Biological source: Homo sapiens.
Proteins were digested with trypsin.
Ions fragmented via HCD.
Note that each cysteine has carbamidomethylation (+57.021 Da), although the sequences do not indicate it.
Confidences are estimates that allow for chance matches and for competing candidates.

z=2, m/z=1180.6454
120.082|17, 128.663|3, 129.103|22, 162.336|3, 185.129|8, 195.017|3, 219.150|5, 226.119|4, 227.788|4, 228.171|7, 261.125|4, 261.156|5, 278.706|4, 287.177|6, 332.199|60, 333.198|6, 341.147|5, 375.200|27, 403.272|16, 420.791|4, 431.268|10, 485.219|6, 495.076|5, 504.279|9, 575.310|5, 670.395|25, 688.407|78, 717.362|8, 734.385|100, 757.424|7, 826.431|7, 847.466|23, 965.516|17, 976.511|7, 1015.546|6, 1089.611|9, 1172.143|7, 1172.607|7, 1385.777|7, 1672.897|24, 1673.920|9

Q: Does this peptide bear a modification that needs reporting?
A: None to report.

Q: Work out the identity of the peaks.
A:
- immonium F, 120.082
- y1-H2O, 129.103
- b2, 185.129
- internal PQ, 226.119
- internal VK, 228.171
- internal PY, 261.125
- y2, 261.156
- b3, 332.199
- y3, 375.200
- a4, 403.272
- b4, 431.268
- internal PQMQ, 485.219
- b6-H2O, 670.395
- b6, 688.407
- y6-NH3, 717.362
- y6, 734.385
- y7, 847.466
- y16^2, 965.516
- y8, 976.511
- y9, 1089.611
- precursor-NH3^2, 1172.143
- b10, 1172.607
- y14, 1672.897

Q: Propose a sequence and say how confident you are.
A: LAFVKEPQMQVLELPYVNNK
Match confidence: very strong, 99%

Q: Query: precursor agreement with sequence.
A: m/z calculated: 1180.6378. Resulting error: +6.5 ppm.